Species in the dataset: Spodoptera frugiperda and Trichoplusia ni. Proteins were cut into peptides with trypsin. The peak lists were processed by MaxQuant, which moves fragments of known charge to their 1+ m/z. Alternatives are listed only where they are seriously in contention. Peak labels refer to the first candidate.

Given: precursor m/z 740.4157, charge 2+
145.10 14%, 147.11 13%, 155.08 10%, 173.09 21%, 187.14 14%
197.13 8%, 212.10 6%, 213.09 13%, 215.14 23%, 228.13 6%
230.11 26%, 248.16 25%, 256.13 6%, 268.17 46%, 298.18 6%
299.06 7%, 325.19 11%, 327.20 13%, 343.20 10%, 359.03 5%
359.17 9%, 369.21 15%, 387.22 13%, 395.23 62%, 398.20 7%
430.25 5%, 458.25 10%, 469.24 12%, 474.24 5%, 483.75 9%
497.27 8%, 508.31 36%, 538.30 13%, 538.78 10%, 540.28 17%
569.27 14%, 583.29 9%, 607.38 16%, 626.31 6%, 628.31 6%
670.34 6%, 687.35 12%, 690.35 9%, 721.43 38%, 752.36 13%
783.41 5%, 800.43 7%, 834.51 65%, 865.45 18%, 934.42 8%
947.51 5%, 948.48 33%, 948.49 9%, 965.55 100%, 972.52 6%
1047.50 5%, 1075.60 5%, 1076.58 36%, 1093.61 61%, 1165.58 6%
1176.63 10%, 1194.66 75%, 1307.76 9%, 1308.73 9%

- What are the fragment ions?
  y(8)+ 965.55, y(10)+ 1194.66, y(7)+ 834.51, y(3)+ 395.23, y(9)+ 1093.61, b(3)-H2O+ 268.17, y(6)+ 721.43, y(4)+ 508.31, y(9)-NH3+ 1076.58, int. TQ 230.11, y(2)+ 248.16, int. TL 215.14, b(2)+ 173.09, y(5)+ 607.38, b(4)-H2O+ 369.21, int. TL-CO 187.14, a(2)+ 145.10, b(4)+ 387.22, y(1)+ 147.11, y(9)-H2O++ 538.30, int. LNV 327.20, int. LTQ-H2O 325.19, b(2)-H2O+ 155.08, int. LTQ 343.20, y(10)-H2O+ 1176.63, int. MLN 359.17, int. TL-H2O 197.13, b(5)-H2O+ 497.27, b(6)-H2O+ 628.31, b(9)+ 972.52, int. LN 228.13, int. TQ-H2O 212.10, y(9)-H2O+ 1075.60

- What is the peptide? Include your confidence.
  ATLTQMLNVIFTK (very high)

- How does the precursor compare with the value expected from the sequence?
  Expected m/z 740.4156; deviation +0.1 ppm.

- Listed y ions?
  y1, y2, y3, y4, y5, y6, y7, y8, y9 and y10.